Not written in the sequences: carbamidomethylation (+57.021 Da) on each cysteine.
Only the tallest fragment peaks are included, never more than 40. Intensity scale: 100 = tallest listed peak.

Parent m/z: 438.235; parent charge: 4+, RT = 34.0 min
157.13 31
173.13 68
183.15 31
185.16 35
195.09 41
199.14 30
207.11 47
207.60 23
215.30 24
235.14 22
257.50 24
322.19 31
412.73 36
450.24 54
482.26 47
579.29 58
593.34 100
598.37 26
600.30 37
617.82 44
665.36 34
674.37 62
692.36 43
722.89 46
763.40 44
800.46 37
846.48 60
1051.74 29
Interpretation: AAYPLGHGHGPVSALFR
Probability: 90%
Mods: none | Molecular formula: C81H120N24O20 | Monoisotopic mass: 1748.9111 Da | Matched intensity: 45% | Backbone bonds with an ion: 6 of 16 | Taxon: Mycolicibacterium smegmatis | Measured neutral mass: 1748.911 Da | Residues whose order the peaks leave open: A1-Y3, G6-H9, G10-V12, S13-L15, F16-R17
Fragment annotation: [(593.34, "y5"), (674.37, "y13++"), (846.48, "y8"), (579.29, "b12++"), (482.26, "y14+++"), (722.89, "y14++"), (617.82, "y12++"), (195.09, "internal GH"), (665.36, "y13-H2O++"), (322.19, "y2")]

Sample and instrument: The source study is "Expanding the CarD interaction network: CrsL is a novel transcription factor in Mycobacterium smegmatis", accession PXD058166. Species sampled: Mycolicibacterium smegmatis. The digest was prepared with trypsin. Acquired on Orbitrap Fusion Lumos with HCD.